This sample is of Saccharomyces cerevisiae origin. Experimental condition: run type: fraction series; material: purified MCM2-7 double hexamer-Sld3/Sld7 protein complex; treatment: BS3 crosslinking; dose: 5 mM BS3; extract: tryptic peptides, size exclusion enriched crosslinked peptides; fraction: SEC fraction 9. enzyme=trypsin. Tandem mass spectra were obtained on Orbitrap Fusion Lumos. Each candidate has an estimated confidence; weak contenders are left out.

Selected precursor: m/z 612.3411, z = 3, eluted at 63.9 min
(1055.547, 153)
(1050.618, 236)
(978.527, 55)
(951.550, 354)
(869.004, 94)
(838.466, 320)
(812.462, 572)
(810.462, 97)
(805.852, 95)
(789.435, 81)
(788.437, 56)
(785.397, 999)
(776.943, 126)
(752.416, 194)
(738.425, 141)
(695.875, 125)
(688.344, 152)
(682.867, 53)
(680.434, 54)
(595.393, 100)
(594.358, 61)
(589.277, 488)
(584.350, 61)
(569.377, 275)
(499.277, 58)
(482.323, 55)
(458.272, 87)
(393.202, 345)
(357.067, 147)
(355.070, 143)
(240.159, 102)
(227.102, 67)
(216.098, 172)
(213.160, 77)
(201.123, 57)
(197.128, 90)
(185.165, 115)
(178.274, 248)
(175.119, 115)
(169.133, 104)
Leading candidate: KLQEIPELVPVGEMPR (0.90)
Modified residues: none | Molecular formula: C82H139N21O24S | Bond coverage: 6 of 15 | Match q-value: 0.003 | Protein match: Minichromosome maintenance protein 5 (MCM5, P29496) | Location: 257-272 | Observed mass: 1834.001 Da | Termini: one end was not made by the enzyme | Order not shown by the fragments: K1-E7, G12-P15
Matched peaks:
| m/z | ion |
|---|---|
| 169.133 | int(VP-28) |
| 175.119 | y1 |
| 185.165 | int(LV-28) |
| 197.128 | int(VP) |
| 213.160 | int(LV) |
| 227.102 | int(PE) |
| 393.202 | y7(2+) |
| 499.277 | y9(2+) |
| 589.277 | y5 |
| 594.358 | b5-18 |
| 688.344 | y6 |
| 785.397 | y7 |
| 838.466 | b7 |
| 951.550 | b8 |
| 1050.618 | b9 |